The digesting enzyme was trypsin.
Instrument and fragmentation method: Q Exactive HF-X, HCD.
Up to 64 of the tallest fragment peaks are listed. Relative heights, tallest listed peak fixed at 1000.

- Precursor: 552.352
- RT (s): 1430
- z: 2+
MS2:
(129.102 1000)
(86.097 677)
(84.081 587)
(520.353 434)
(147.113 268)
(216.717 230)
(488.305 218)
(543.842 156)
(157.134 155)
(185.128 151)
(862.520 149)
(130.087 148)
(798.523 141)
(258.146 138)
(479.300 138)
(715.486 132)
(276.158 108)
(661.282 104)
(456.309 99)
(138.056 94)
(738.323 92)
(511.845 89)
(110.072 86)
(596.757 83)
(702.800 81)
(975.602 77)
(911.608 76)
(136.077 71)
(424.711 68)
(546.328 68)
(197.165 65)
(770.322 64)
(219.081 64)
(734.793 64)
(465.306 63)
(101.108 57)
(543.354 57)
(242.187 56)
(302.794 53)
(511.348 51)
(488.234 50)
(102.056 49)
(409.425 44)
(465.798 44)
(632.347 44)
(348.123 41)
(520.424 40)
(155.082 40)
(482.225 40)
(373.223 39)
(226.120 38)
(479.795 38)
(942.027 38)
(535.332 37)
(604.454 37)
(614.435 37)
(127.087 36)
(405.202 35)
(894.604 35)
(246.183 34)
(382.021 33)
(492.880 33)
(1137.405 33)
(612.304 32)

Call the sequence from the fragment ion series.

The 2+ precursor at m/z 552.352 corresponds to a neutral mass of 1102.689 Da.

The y ions, taken from the C-terminus, build up from water plus a proton (19.018):
y1 147.113: +128.095 = K
y2 246.183: +99.070 = V
y? 614.435: +368.252 = a gap, not read here
y? 715.486: +101.051 = T
y? 862.520: +147.034 = M(+15.99)
y? 975.602: +113.082 = L/I
Taking the last y ion from MH+ leaves 128.09 = K

Combined: KLM[+15.9949]T[gap 368.252]VK. These steps give only the mass of each gap. Leu and Ile weigh the same, so both are written L.

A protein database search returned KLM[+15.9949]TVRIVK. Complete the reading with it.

VRI weighs 368.254, for the gap of 368.252.
Total: 1102.690 Da calculated, 1102.689 Da from the precursor.

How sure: high
Identified fragments: y1-H2O = 129.102 | immonium L/I = 86.097 | immonium K-NH3 = 84.081 | parent-CH4SO++ = 520.353 | y1 = 147.113 | y8++ = 488.305 | parent-NH3++ = 543.842 | y7 = 862.520 | y1-NH3 = 130.087 | y7-CH4SO = 798.523 | b8++ = 479.300 | y6 = 715.486 | y8-CH4SO++ = 456.309 | y8 = 975.602 | y8-CH4SO = 911.608 | a1 = 101.108 | parent-H2O++ = 543.354 | b2 = 242.187 | b6++ = 373.223 | y8-NH3++ = 479.795 | y5 = 614.435 | y2 = 246.183